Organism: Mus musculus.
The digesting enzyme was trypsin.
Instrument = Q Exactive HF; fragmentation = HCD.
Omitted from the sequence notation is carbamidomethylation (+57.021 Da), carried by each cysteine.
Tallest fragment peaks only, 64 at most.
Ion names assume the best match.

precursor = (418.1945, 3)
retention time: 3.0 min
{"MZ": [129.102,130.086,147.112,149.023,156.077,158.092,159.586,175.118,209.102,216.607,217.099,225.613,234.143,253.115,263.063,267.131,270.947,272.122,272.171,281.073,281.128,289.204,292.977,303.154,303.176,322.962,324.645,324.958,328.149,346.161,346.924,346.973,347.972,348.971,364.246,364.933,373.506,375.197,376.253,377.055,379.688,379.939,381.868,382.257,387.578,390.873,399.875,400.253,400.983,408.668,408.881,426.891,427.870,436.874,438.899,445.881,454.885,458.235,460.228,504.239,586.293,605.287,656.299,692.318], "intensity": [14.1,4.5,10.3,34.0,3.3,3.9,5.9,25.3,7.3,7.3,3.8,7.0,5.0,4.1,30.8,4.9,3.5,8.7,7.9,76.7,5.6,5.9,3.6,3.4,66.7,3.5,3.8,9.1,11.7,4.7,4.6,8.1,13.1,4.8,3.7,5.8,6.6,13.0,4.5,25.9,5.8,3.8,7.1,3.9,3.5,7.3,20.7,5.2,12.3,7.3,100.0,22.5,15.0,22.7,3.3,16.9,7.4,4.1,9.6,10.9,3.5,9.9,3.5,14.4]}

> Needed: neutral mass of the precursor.
1251.562 Da, obtained as 3 × (m/z − 1.00728).

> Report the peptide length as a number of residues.
11 residues in total.

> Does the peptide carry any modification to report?
None.

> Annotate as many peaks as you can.
158.09  y1-NH3
175.12  y1
209.10  b2
217.10  b4++
272.12  b5-H2O++
281.13  b5++
324.65  b6++
328.15  b3-H2O
346.16  b3
375.20  y3
504.24  y4
605.29  y5
692.32  y6

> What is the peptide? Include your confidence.
HAHSQSTEAER
Certainty: high, 99%

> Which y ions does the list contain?
y1, y3, y4, y5 and y6.